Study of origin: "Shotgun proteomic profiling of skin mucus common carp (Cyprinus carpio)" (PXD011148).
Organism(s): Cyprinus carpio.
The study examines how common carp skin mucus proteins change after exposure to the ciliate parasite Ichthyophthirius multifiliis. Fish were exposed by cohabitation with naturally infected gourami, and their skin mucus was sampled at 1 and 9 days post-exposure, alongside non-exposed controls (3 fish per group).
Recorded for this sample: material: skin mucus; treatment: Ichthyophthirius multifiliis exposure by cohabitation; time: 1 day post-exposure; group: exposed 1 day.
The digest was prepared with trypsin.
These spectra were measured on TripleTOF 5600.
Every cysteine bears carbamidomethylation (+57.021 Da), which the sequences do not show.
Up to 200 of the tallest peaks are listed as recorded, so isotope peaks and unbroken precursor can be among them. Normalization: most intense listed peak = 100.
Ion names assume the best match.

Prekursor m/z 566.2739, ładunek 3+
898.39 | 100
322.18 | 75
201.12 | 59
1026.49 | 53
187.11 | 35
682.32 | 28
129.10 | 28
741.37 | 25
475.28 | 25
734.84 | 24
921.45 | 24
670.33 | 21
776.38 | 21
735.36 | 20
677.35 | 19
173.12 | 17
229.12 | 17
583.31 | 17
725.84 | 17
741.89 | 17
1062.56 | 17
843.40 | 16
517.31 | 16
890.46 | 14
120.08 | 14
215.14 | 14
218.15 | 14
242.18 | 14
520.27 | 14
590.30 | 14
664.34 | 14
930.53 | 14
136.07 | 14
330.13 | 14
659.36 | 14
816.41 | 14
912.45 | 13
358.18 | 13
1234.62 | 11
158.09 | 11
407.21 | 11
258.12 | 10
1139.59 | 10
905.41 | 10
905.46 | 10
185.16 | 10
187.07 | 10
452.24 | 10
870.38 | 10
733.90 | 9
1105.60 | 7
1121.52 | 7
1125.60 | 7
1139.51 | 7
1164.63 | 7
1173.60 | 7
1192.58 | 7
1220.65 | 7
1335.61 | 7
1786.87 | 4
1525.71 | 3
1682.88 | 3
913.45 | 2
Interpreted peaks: {"120.08": "imm(F)", "201.12": "a2", "229.12": "b2", "322.18": "y2", "670.33": "y12(2+)", "682.32": "y6", "725.84": "y13-H2O(2+)", "734.84": "y13(2+)", "898.39": "y8", "1026.49": "y9", "1139.59": "y10"}
Peptide: DLEAEIKSETSGDFR, very high
PTMs: none
Elemental formula: C71H113N19O29
Mass error: +2.8 ppm
Intensity explained: 38%
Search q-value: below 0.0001
Observed mass: 1695.800 Da
Order not fixed by the main ion series: D1-L2, A4-E5, S8-E9, T10-D13, F14-R15